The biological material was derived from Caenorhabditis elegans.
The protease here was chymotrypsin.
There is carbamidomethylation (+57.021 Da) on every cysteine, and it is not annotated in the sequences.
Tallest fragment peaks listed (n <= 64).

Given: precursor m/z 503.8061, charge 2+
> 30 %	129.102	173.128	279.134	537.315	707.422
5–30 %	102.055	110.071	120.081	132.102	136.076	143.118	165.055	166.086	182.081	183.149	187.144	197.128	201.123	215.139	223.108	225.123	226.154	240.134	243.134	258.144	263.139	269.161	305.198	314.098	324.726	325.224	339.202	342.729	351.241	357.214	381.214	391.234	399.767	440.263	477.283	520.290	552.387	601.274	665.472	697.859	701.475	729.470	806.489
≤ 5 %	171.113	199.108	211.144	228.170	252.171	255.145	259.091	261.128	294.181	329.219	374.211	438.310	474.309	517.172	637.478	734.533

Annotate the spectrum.
440.263 [y4], 537.315 [y5], 269.161 [y5^2], 707.422 [y7], 806.489 [y8], 201.123 [b2], 357.214 [b4], 255.145 [y2-NH3], 520.290 [y5-NH3], 339.202 [b4-H2O], 173.128 [a2], 329.219 [a4]

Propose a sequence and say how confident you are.
SLVGIPPAPR
Conf.: near certain, 99%
Other possibilities: n/a